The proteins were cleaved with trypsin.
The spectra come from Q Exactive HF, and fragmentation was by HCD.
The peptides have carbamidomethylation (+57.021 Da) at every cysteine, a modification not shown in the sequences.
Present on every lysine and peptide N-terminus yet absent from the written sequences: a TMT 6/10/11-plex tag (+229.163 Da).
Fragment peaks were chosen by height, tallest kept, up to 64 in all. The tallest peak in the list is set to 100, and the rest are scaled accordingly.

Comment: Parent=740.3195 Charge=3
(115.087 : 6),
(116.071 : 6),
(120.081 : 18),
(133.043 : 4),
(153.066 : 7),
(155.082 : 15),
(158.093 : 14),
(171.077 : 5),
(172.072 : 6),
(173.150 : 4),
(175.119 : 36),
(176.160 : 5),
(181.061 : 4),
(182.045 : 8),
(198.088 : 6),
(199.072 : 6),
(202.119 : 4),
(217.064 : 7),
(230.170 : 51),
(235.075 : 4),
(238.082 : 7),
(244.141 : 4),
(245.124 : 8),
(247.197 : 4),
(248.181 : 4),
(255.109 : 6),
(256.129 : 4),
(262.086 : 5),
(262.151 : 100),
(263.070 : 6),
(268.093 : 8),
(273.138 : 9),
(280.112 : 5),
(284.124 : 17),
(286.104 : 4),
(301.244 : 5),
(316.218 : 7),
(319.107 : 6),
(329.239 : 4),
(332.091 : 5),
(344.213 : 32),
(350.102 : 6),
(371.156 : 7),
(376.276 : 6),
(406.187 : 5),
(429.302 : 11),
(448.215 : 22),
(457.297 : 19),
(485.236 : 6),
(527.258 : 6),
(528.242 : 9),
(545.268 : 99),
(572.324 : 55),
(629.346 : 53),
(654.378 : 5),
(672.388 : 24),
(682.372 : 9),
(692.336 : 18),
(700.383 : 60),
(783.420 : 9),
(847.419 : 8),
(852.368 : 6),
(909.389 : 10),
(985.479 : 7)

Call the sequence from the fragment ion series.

From precursor m/z 740.3195 and charge 3+, the neutral mass comes to 2217.937 Da.

y ladder as read from the C-terminus, with water plus a proton (19.018) as the base:
y1 175.119: +156.101 = R
y2 262.151: +87.032 = S
y 448.215: +186.064 = possibly W, or A + D, or E + G (order not shown)
y 545.268: +97.053 = P
y 692.336: +147.068 = F
y 852.368: +160.032 = C(+57.02)
y 909.389: +57.021 = G
MH+ minus the last y ion: 1309.55 = residues not identified by this step

b-ion series, N-terminus onward, starting at 1.007 (a proton):
b1 344.213: +343.206 = N with the terminal +229.16
b2 457.297: +113.084 = L/I
b3 572.324: +115.027 = D
b4 629.346: +57.022 = G
b5 700.383: +71.037 = A
b6 847.419: +147.036 = M(+15.99)

The complement of y 909.389 lies 463.14 from b 847.419: residues not identified by this step

These singly charged ions give only part of the sequence: NLDGAM[Oxidation](463.14 Da)GCFP(186.064 Da)SR. L = Leu or Ile.

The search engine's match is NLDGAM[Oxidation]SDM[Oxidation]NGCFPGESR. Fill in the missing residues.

463.14 = SDM[Oxidation]N (calculated 463.137)
186.064 = GE (calculated 186.064)
The peptide's calculated mass is 2217.929 Da.

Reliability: 99%
Assignments: imm(F) (120.081) | imm(C(cam)) (133.043) | int. PG (155.082) | y1-NH3 (158.093) | int. NG (172.072) | y1 (175.119) | int. M[Oxidation]S-H2O (217.064) | whole tag (230.170) | int. M[Oxidation]S (235.075) | y2-H2O (244.141) | y2-NH3 (245.124) | int. M[Oxidation]N (262.086) | y2 (262.151) | int. DM[Oxidation] (263.070) | y5²⁺ (273.138) | int. PGE (284.124) | a1 (316.218) | int. M[Oxidation]NG (319.107) | int. M[Oxidation]SD-H2O (332.091) | b1 (344.213) | int. M[Oxidation]SD (350.102) | int. PGES (371.156) | a2 (429.302) | y4 (448.215) | b2 (457.297) | y5-H2O (527.258) | y5-NH3 (528.242) | y5 (545.268) | b3 (572.324) | b4 (629.346) | a5 (672.388) | b5-H2O (682.372) | y6 (692.336) | b5 (700.383) | b6-CH4SO (783.420) | b6 (847.419) | y7 (852.368) | y8 (909.389) | b8-CH4SO (985.479)